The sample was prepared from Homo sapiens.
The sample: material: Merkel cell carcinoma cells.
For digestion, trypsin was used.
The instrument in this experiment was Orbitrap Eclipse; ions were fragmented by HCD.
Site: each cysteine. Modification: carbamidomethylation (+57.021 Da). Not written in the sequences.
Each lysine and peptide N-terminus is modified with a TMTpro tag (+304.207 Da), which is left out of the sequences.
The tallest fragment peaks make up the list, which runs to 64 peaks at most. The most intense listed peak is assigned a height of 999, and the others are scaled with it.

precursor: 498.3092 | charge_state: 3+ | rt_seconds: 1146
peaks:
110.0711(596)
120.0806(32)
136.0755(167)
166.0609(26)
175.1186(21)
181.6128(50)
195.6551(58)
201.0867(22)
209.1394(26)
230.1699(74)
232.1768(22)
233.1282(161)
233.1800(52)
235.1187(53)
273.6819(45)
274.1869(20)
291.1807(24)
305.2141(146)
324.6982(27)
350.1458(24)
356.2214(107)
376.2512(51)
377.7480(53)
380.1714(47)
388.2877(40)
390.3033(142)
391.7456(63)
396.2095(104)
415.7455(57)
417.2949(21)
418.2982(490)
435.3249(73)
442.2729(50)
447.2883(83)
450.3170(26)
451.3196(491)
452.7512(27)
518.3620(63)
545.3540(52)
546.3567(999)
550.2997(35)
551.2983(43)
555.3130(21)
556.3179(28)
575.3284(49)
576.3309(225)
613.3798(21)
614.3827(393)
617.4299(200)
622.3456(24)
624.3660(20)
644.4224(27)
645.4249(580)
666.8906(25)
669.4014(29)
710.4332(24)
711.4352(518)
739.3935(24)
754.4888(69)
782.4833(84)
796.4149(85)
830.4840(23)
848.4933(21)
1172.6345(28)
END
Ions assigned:
H immonium: 110.0711
Y immonium: 136.0755
int HP: 235.1187
cleaved tag: 305.2141
y3²⁺: 356.2214
a1: 390.3033
b4²⁺: 391.7456
b1: 418.2982
y1: 451.3196
a2: 518.3620
b2: 546.3567
y2: 614.3827
a3: 617.4299
b3: 645.4249
y3: 711.4352
a4: 754.4888
b4: 782.4833
y4-H2O: 830.4840
y4: 848.4933
Proposed peptide: IQVHPYK (0.99)
PTMs: only the fixed ones; Elemental formula: C58[13C]14H115N13[15N]4O16; Theoretical neutral mass: 1491.9059 Da; Precursor mass error: -0.1 ppm; Share of listed intensity explained: 71%; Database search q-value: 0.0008; From protein: Xaa-Pro aminopeptidase 1 (XPNPEP1, Q9NQW7); Protein positions: 263-269; Organism: Homo sapiens; Neutral mass: 1491.906 Da; Residues the ladder does not order: none